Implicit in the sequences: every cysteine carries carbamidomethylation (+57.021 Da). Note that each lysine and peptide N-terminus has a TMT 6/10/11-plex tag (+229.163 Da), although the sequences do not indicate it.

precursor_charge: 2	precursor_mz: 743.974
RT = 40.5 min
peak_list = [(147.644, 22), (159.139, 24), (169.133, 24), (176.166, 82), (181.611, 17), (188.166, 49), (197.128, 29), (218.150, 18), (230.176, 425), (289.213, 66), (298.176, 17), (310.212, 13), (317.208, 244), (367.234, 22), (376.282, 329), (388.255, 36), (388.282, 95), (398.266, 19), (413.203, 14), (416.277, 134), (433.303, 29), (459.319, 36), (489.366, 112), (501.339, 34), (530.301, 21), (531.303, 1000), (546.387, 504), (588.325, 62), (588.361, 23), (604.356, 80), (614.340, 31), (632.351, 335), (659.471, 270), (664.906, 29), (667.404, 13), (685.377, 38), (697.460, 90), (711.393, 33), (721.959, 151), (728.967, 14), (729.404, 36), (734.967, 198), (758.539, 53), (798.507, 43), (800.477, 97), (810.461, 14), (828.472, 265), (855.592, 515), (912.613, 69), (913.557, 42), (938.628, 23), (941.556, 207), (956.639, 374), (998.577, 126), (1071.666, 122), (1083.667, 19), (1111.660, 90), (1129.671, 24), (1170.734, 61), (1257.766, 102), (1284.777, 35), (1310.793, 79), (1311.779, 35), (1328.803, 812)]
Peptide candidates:
1. SVDTPVIGLK, 99%
Backbone bonds with an ion: 9 of 9 | Species: Escherichia coli | Order not fixed by the main ion series: none
Fragment matches:
y1: 376.282
y2: 489.366
y3: 546.387
y4: 659.471
y5: 758.539
y6: 855.592
y7: 956.639
y8: 1071.666
y9: 1170.734
b1: 317.208
b2: 416.277
b3: 531.303
b4: 632.351
b5: 729.404
b6: 828.472
b7: 941.556
b8: 998.577
b9: 1111.660
y7-H2O: 938.628
b2-H2O: 398.266
b4-H2O: 614.340
b5-H2O: 711.393
b6-H2O: 810.461
a1: 289.213
a2: 388.282
a4: 604.356
a6: 800.477
a7: 913.557
a9: 1083.667
precursor-H2O(2+): 734.967
int(PV-CO): 169.133
int(PV): 197.128
int(TPV): 298.176
int(PVI): 310.212
int(PVIG): 367.234
int(VDTP): 413.203

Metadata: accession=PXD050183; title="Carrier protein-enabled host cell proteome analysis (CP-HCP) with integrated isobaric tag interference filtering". This sample is of Escherichia coli origin. Conditions of this sample: strain: DH5-alpha; material: cell lysate digest; medium: LB broth. Peptides were generated by digestion with trypsin. The fragmentation method was HCD, and the measurements were made on Orbitrap Fusion.